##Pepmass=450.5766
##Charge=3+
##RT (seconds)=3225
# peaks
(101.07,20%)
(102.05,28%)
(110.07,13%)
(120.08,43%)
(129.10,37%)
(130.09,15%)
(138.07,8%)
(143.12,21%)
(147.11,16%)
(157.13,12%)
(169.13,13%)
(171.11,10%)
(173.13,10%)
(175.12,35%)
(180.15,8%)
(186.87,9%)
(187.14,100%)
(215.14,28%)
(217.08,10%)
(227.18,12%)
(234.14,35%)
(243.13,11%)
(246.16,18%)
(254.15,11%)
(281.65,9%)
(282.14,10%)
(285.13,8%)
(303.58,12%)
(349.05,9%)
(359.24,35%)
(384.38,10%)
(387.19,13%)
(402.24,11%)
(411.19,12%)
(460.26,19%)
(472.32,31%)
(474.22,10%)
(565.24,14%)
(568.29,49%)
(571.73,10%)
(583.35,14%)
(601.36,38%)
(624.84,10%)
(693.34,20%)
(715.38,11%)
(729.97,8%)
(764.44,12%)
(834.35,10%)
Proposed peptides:
1. TLTDLLKDSESK [very strong]
Calculated monoisotopic mass: 1348.7086 Da | Mass error: -0.4 ppm | Explained intensity: 41% | Bonds covered: 7 of 11 | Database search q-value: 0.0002 | Stretches of unproven order: T3-D4, D8-E10
Interpreted peaks:
102.05: imm(E)
129.10: y1-H2O
130.09: y1-NH3
147.11: y1
187.14: a2
215.14: b2
234.14: y2
460.26: y8^2
565.24: y5
568.29: y10^2
624.84: y11^2
693.34: y6

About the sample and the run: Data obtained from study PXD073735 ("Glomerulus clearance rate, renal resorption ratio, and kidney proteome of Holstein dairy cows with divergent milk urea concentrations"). The origin of the sample is Bos taurus. Sample conditions: strain: German Holstein; material: kidney cortex and medulla; medium: total mixed ration, 15% crude protein. Digestion enzyme: trypsin. Acquisition was done on Q Exactive HF.